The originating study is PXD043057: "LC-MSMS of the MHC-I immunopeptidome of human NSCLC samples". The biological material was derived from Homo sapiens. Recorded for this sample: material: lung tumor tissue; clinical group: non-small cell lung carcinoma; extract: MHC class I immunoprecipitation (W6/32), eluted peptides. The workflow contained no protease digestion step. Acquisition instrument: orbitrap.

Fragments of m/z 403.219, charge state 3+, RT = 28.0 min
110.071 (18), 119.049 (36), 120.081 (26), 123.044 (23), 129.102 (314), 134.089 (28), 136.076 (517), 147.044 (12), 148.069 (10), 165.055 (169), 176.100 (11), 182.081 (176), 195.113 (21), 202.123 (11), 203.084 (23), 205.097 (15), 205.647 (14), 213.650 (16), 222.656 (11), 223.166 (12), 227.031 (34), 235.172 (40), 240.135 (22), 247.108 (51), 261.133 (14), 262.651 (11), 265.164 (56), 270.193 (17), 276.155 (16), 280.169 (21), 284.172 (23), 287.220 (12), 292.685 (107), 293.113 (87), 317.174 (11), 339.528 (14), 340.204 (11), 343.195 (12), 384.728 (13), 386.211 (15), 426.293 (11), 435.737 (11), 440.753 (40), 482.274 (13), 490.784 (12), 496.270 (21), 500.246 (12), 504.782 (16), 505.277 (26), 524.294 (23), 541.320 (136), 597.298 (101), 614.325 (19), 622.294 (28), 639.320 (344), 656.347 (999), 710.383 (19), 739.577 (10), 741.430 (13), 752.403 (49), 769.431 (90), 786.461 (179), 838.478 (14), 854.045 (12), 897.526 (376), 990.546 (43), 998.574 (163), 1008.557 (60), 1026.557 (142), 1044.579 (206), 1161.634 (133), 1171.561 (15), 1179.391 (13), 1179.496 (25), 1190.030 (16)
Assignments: y1 +Y at 182.081, b2 +RL at 270.193, b3 +R at 426.293, b3++ at 213.650, b4 +D at 541.320, b5 +D at 656.347, b6 +I at 769.431, b7 +K at 897.526, y2-H2O at 293.113, b4-NH3 at 524.294, b4-NH3++ at 262.651, b5-NH3 at 639.320, b6-NH3 at 752.403, b7-NH3++ at 440.753, b8-H2O at 1008.557, b8-H2O++ at 504.782, b8-NH3++ at 505.277, int(LRDD) at 500.246, Imm-Y at 136.076
Assignment: RLRDDIKEY
ID confidence: confident, 99%
Modified residues: none
Calculated monoisotopic mass: 1206.6357 Da
Cleavages seen: 7 of 8
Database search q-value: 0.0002
Protein's organism: Homo sapiens
Observed mass: 1206.635 Da